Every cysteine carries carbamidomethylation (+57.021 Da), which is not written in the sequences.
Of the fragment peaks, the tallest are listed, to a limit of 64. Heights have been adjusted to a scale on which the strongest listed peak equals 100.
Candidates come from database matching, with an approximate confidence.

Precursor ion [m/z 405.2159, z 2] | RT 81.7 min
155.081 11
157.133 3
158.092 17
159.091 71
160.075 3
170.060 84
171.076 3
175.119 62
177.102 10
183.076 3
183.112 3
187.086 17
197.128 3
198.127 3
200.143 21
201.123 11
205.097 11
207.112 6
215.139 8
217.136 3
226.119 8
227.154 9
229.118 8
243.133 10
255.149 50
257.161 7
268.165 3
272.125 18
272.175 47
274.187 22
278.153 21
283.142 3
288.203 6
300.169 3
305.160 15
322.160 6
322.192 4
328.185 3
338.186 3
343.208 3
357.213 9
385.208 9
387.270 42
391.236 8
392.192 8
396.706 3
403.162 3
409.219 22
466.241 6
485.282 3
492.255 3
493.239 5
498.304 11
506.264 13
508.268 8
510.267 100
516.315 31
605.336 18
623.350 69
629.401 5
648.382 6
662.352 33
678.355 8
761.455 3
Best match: FGVDLMK [probable]
Mods: none
Chemical formula: C37H60N8O10S
Error: +2.4 ppm
Explained intensity: 13%
Backbone bonds with an ion: 5 of 6
Source protein: Metallo-beta-lactamase domain-containing protein (SPO1373, Q5LTP0)
Residues: 348-354
Measured neutral mass: 808.417 Da
Annotated peaks:
mz,ion
662.352,y6
278.153,y2
605.336,y5
187.086,b2-H2O
506.264,y4
205.097,b2
177.102,a2
391.236,y3

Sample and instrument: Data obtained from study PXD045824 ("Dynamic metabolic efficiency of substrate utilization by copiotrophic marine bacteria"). Species in the dataset: Alteromonas macleodii and Ruegeria pomeroyi DSS-3. Conditions of this sample: strain: DSS-3; material: cells; medium: acetate. Enzyme used for proteolysis: trypsin. The peptides were measured on Orbitrap Fusion.